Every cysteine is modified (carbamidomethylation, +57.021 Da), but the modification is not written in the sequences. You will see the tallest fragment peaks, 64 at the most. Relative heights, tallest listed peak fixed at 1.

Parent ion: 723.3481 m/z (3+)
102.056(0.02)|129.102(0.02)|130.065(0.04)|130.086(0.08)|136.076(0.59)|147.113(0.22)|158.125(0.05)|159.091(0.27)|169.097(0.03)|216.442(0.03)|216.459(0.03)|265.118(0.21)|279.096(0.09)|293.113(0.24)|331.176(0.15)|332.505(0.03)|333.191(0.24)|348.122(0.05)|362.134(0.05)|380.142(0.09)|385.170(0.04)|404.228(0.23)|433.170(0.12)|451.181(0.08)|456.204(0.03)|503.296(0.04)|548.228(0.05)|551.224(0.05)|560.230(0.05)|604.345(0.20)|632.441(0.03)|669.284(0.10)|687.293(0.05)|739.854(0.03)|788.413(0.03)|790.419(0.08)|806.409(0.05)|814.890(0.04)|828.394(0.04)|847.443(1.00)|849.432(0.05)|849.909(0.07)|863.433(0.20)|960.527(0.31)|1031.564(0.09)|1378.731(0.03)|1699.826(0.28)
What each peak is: no assignments
Peptide call: no confident match

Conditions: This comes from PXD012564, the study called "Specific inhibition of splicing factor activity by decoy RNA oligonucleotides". The origin of the sample is Homo sapiens. Experimental condition: strain: HEK293; material: nuclear extract; extract: biotinylated RNA oligonucleotide pull-down. The proteins had been digested by trypsin. The instrument used was Q Exactive. Fragments with a clear isotope pattern were recalculated as singly charged ions.